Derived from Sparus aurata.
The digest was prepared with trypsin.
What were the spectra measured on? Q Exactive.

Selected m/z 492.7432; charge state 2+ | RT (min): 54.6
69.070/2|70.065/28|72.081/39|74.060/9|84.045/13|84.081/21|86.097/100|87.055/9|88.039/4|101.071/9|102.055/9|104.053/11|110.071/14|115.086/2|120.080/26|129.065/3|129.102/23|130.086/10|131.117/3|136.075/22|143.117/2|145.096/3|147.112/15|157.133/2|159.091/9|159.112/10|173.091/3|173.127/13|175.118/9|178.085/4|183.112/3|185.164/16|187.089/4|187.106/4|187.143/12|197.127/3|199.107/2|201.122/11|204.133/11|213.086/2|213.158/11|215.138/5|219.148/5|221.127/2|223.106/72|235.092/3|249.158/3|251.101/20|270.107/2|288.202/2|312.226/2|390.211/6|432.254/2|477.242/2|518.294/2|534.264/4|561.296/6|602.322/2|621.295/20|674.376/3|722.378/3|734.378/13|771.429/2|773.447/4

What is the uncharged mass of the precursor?
983.472 Da, i.e. (m/z − 1.00728) × 2.

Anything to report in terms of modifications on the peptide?
Modifications to report: none.

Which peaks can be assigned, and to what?
147.112 y1 +K, 204.133 y2 +G, 390.211 y3 +W, 477.242 y4 +S, 534.264 y5 +G, 621.295 y6 +S, 734.378 y7 +I, 251.101 b2 +SY, 129.102 y1-H2O, 130.086 y1-NH3, 187.106 y2-NH3, 223.106 a2, 173.127 int(IS-CO), 183.112 int(IS-H2O), 201.122 int(IS), 84.081 immonium K-NH3, 86.097 immonium L/I, 136.075 immonium Y, 159.091 immonium W

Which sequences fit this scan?
SYISGSWGK
Confidence: secure
Next best: none in contention

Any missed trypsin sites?
No site was missed.

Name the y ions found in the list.
y1, y2, y3, y4, y5, y6 and y7.

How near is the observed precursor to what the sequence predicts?
The calculated m/z is 492.7429, so the error is +0.6 ppm.

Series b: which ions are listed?
b2.